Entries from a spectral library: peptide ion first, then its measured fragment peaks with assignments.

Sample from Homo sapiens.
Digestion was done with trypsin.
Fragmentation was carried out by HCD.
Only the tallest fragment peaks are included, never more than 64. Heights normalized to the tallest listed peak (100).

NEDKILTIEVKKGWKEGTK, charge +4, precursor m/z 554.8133
129.10; 100 "y1-H2O" / 499.29; 90 / 805.43; 37 "y7" / 933.52; 37 "y8" / 645.37; 34 "y11²⁺"
120.08; 31 / 595.35; 30 / 600.30; 29 "b5" / 752.94; 27 "y13²⁺+i" / 482.27; 26
752.44; 25 "y13²⁺" / 187.15; 25 / 729.35; 24 / 701.91; 23 "y12²⁺" / 470.19; 23 "b4-NH3"
199.07; 22 / 216.10; 20 "a2" / 305.18; 19 "y3" / 207.11; 18 / 215.14; 18
147.11; 16 "y1" / 636.37; 16 "y11-H2O²⁺" / 244.09; 16 "b2" / 319.20; 16 / 814.44; 16 "b7"
171.08; 16 / 580.85; 15 "y10²⁺" / 808.98; 15 "y14²⁺" / 963.45; 14 / 434.23; 13 "y4"
244.13; 13 / 130.09; 13 "y1-NH3" / 583.27; 12 "b5-NH3" / 382.14; 12 / 822.48; 12
699.41; 12 / 1061.62; 11 "y9" / 713.39; 11 "b6" / 796.42; 11 "b7-H2O" / 226.12; 11
226.08; 11 "b2-H2O" / 708.43; 11 / 258.11; 11 / 359.12; 11 "b3" / 496.24; 10
243.14; 10 / 786.44; 10 "a7" / 400.15; 10 / 866.02; 10 / 614.32; 10
513.23; 10 / 402.24; 10 / 218.15; 10 / 787.43; 9 / 562.32; 9 "y5"
571.35; 9 / 235.11; 9 "b4-H2O²⁺" / 582.31; 9 / 531.31; 8 "y9²⁺" / 876.42; 8
357.22; 8 "DKI internal" / 344.18; 8 "TIE internal" / 201.12; 8 / 286.11; 7
Match confidence: almost certain, 99%

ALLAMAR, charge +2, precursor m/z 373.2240
561.32; 100 "y5" / 157.13; 67 "a2" / 448.24; 65 "y4" / 185.13; 34 "b2" / 357.07; 24
377.20; 21 "y3" / 287.01; 19 / 175.12; 13 "y1" / 229.13; 8 "y2-NH3" / 285.01; 8
355.07; 6 / 360.17; 5 "y3-NH3" / 199.18; 4 "LL-CO internal" / 298.21; 4 "b3" / 246.16; 4 "y2"
203.09; 3 "AM internal" / 674.41; 3 "y6" / 431.21; 3 "y4-NH3" / 284.01; 3 / 270.98; 3
450.23; 3 / 544.29; 3 "y5-NH3" / 158.09; 2 "y1-NH3" / 316.17; 2 "LAM internal" / 129.06; 2
175.09; 2 "AM-CO internal" / 281.16; 2 "y5²⁺" / 227.17; 2 "LL internal" / 516.30; 2 / 253.19; 1
375.08; 1 / 147.07; 1 / 271.15; 1 / 305.02; 1 / 111.04; 1
387.21; 1 "LAMA internal" / 342.70; 1 / 274.12; 1 "AMA internal" / 203.12; 1
Match confidence: almost certain, 99%

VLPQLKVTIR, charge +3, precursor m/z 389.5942
477.81; 100 "y8²⁺" / 185.17; 73 "a2" / 729.50; 73 "y6" / 226.12; 56 "PQ internal" / 616.42; 38 "y5"
488.32; 28 "y4" / 460.29; 22 / 420.28; 17 "y7-H2O²⁺" / 857.56; 17 "y7" / 420.77; 16 "y7-NH3²⁺"
198.13; 13 "PQ-CO internal" / 129.10; 13 / 175.12; 13 "y1" / 318.87; 12 "y8³⁺" / 115.09; 11
213.16; 11 "b2" / 339.20; 10 "LPQ internal" / 429.28; 7 "y7²⁺" / 534.35; 7 "y9²⁺" / 434.27; 7
185.15; 3 / 288.20; 3 "y2" / 712.47; 3 "y6-NH3" / 469.30; 3 "y8-NH3²⁺" / 467.30; 3 "PQLK internal"
868.53; 3 / 196.15; 2 / 452.29; 2 "LPQL internal" / 284.01; 2 / 242.19; 2 "LK internal"
955.91; 2 / 712.24; 2 / 387.93; 2 / 245.17; 2 / 214.16; 2
312.87; 2 / 187.15; 2 / 289.92; 2 / 252.07; 1 / 226.77; 1
264.19; 1 / 139.29; 1 / 140.13; 1 / 126.17; 1
Match confidence: almost certain, 99%

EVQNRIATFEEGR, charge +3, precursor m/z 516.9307
617.33; 100 / 136.08; 86 / 870.32; 69 / 504.24; 54 / 660.84; 34 "y11²⁺"
375.20; 33 / 417.06; 32 / 738.34; 25 "y6" / 175.12; 24 "y1" / 183.11; 23
237.07; 22 / 490.22; 22 "y4" / 637.29; 19 "y5" / 120.08; 17 "Imm-F" / 201.12; 17 "a2"
609.31; 16 "b5-H2O" / 232.14; 14 "y2" / 361.18; 14 "y3" / 596.81; 11 "y10²⁺" / 502.15; 10
809.38; 10 "y7" / 722.40; 10 "b6-H2O" / 652.33; 9 "y11-NH3²⁺" / 588.30; 9 "y10-NH3²⁺" / 686.35; 9
129.10; 9 / 304.16; 9 / 305.16; 8 "b5-H2O²⁺" / 486.23; 8 / 192.05; 7
389.07; 7 / 651.83; 7 "y11-H2O²⁺" / 339.16; 7 "b3-H2O" / 793.44; 7 / 211.11; 7 "b2-H2O"
249.12; 6 / 852.31; 6 / 530.14; 6 / 720.33; 5 "y6-H2O" / 158.09; 5 "y1-NH3"
271.15; 5 / 834.30; 5 / 119.05; 5 / 627.32; 5 "b5" / 659.19; 5
643.32; 5 / 221.13; 5 / 854.32; 4 / 356.24; 4 / 587.80; 4 "y10-H2O²⁺"
718.32; 4 / 894.48; 4 "b8-H2O" / 505.25; 4 / 347.70; 4 / 883.39; 4
876.46; 4 / 539.78; 4 "y9²⁺" / 791.38; 4 / 150.99; 4 / 866.37; 4
210.08; 4 / 472.21; 4 "y4-H2O" / 110.07; 4 / 802.38; 3
Match confidence: almost certain, 99%